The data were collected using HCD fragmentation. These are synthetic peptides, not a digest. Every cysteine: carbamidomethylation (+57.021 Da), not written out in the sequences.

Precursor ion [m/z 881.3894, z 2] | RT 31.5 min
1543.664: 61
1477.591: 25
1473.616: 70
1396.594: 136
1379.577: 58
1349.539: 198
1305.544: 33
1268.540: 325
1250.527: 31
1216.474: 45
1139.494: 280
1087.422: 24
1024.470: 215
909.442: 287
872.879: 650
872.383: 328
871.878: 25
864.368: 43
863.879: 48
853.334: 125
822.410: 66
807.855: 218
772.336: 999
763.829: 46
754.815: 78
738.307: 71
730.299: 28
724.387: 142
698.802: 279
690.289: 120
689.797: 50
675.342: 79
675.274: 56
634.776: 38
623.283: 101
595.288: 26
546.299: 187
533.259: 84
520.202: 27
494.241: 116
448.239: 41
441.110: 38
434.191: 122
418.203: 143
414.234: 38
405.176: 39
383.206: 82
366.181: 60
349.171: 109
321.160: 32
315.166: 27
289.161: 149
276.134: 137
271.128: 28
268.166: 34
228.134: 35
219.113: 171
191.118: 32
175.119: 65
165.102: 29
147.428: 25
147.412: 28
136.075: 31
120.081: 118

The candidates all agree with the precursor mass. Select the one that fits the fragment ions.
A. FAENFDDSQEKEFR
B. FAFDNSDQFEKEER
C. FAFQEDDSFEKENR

Answer: C

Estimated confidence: very strong, 99%
Assignments:
m/z 175.12: y1
m/z 289.16: y2
m/z 418.20: y3
m/z 546.30: y4
m/z 675.34: y5
m/z 822.41: y6
m/z 909.44: y7
m/z 1024.47: y8
m/z 1139.49: y9
m/z 1268.54: y10
m/z 634.78: y10(2+)
m/z 1396.59: y11
m/z 698.80: y11(2+)
m/z 1543.66: y12
m/z 772.34: y12(2+)
m/z 807.86: y13(2+)
m/z 219.11: b2
m/z 366.18: b3
m/z 494.24: b4
m/z 623.28: b5
m/z 738.31: b6
m/z 853.33: b7
m/z 1216.47: b10
m/z 1473.62: b12
m/z 1250.53: y10-H2O
m/z 1379.58: y11-NH3
m/z 689.80: y11-H2O(2+)
m/z 690.29: y11-NH3(2+)
m/z 763.83: y12-NH3(2+)
m/z 191.12: a2
m/z 595.29: a5
m/z 872.38: precursor-H2O(2+)
m/z 872.88: precursor-NH3(2+)
m/z 276.13: internal-FQ
m/z 405.18: internal-FQE
m/z 520.20: internal-FQED
m/z 120.08: Imm-F